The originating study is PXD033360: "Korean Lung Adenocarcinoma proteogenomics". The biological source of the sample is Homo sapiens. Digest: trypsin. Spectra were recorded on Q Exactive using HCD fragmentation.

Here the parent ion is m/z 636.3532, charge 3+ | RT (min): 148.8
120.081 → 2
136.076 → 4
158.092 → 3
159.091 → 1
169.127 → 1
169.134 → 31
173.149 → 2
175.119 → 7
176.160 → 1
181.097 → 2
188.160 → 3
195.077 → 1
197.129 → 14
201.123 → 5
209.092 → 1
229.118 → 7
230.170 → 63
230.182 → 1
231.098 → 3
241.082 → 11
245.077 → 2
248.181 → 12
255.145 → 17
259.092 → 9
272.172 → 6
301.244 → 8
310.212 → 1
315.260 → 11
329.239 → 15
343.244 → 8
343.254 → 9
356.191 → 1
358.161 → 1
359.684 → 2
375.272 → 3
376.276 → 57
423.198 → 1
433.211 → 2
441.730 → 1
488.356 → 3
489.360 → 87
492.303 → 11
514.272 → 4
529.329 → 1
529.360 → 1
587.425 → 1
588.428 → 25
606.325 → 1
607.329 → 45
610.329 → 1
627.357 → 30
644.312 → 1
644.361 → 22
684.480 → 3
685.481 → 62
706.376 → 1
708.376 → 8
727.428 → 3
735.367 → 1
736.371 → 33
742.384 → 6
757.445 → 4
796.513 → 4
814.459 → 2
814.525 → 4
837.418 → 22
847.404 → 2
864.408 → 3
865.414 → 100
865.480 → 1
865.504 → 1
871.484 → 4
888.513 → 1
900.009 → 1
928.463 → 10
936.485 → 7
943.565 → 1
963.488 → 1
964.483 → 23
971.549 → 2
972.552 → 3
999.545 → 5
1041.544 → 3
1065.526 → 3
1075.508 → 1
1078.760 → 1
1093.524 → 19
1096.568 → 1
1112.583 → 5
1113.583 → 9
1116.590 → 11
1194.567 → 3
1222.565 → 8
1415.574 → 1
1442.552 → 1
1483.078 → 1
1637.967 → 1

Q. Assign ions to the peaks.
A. 376.276 y(1) +K[+229.1629]; 489.360 y(2) +L; 588.428 y(3) +V; 685.481 y(4) +P; 343.244 y(4)²⁺; 814.525 y(5) +E; 943.565 y(6) +E; 708.376 y(10)²⁺; 329.239 b(1) +[+229.1629]-V; 492.303 b(2) +Y; 607.329 b(3) +D; 736.371 b(4) +E; 865.414 b(5) +E; 964.483 b(6) +V; 1093.524 b(7) +E; 1222.565 b(8) +E; 796.513 y(5)-H2O; 847.404 b(5)-H2O; 1075.508 b(7)-H2O; 301.244 a(1); 837.418 a(5); 936.485 a(6); 1065.526 a(7); 1194.567 a(8); 169.134 int. PV-CO; 197.129 int. PV; 201.123 int. EV-CO; 229.118 int. EV; 231.098 int. EE-CO; 241.082 int. EE-H2O; 245.077 int. DE; 259.092 int. EE; 310.212 int. PVL; 358.161 int. EEV; 136.076 imm. Y; 230.170 intact tag

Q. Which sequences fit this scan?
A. [+229.1629]-VYDEEVEEPVLK[+229.1629] (confidence 99%)
Further peaks fit a co-eluting peptide: [+229.1629]-LWDIGGQPR [z=2] - 175.119 y(1); 272.172 y(2); 514.272 y(5); 627.357 y(6); 644.361 b(3); 742.384 y(7); 757.445 b(4); 871.484 b(6); 928.463 y(8); 999.545 b(7)